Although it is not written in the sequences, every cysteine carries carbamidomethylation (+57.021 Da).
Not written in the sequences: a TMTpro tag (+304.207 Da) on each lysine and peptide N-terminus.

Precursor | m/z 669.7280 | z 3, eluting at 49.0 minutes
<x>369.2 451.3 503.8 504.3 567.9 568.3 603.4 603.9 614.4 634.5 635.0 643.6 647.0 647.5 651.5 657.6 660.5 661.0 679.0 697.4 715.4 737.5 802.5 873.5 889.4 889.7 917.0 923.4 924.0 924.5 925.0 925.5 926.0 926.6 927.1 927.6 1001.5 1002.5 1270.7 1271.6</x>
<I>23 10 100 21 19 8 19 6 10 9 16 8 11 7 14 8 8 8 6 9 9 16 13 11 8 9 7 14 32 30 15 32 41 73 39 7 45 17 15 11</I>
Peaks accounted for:
| m/z | ion |
|---|---|
| 369.2 | b1²⁺ |
| 451.3 | y1 |
| 503.8 | b4²⁺ |
| 567.9 | b6²⁺ |
| 603.4 | b7²⁺ |
| 614.4 | y2 |
| 647.0 | b8²⁺ |
| 697.4 | b9²⁺ or y3-H2O |
| 715.4 | y3 |
| 737.5 | b1 |
| 802.5 | y4 |
| 873.5 | y5 |
| 1001.5 | y7 |
| 1002.5 | y7 iso1 |
| 1270.7 | y10 |
| 1271.6 | y10 iso1 |
Sequence: KPGDGAASTYK (0.99)
Molecular formula: C71[13C]21H150N16[15N]6O26; Calculated mass: 2006.1618 Da; Precursor mass error: +0.2 ppm; Explained intensity: 44%; Backbone bonds with an ion: 7 of 10; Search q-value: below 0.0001; Stretches of unproven order: P2-D4, G5-A6

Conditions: organism=Streptomyces formicae. enzyme=trypsin. The measurements used Orbitrap Eclipse as the mass spectrometer and CID for fragmentation. Fragment masses are of low resolution, good to about 0.5 m/z.